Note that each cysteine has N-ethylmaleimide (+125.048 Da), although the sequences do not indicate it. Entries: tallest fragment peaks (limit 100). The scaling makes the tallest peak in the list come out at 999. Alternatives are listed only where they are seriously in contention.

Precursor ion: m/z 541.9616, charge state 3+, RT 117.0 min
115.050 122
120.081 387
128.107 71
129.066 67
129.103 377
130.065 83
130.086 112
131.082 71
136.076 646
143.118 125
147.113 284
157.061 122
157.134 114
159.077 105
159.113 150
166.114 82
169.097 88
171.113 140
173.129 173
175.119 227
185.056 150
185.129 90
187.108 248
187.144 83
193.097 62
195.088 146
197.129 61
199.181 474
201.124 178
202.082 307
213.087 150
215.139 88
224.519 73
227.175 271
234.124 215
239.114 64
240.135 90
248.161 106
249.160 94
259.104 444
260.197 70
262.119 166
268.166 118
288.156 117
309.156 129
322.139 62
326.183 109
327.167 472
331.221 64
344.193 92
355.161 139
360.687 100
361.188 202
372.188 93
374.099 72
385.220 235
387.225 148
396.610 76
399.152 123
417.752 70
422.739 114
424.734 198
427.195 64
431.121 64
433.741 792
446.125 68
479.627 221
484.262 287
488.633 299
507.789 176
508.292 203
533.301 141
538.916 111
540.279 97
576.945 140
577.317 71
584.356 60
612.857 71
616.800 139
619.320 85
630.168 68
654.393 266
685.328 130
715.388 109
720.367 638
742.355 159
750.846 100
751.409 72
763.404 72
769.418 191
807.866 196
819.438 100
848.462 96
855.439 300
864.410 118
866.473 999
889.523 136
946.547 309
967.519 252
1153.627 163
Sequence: SNGIVSVTPDGLVHTK, 99%
Modified residues: none
Molecular formula: C70H118N20O24
Theoretical neutral mass: 1622.8628 Da
Cleavages seen: 11 of 15
From protein: Nuclear pore membrane glycoprotein 210 (Gp210, A1Z6H7)
Protein positions: 1304-1319
Protein's organism: Drosophila melanogaster
Order not shown by the fragments: S1-N2, S6-V7, G11-V13
Marked peaks: 129.103 -> y(1)-H2O+, 130.086 -> y(1)-NH3+, 147.113 -> y(1)+, 185.056 -> b(2)-NH3+, 202.082 -> b(2)+, 248.161 -> y(2)+, 259.104 -> b(3)+, 288.156 -> int(SVT), 344.193 -> a(4)+, 355.161 -> b(4)-NH3+, 372.188 -> b(4)+, 385.220 -> y(3)+, 387.225 -> int(VSVT), 424.734 -> y(8)-H2O++, 433.741 -> y(8)++, 484.262 -> y(9)++, 540.279 -> b(6)-H2O+, 577.317 -> y(11)++, 619.320 -> int(PDGLVH), 654.393 -> y(6)+, 751.409 -> y(7)-H2O+, 769.418 -> y(7)+, 848.462 -> y(8)-H2O+, 866.473 -> y(8)+, 967.519 -> y(9)+, 1153.627 -> y(11)+

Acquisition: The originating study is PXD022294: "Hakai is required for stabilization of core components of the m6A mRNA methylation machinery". Organism of origin: Drosophila melanogaster. Proteins were cut into peptides with trypsin. The fragmentation method was HCD, and the measurements were made on Q Exactive Plus.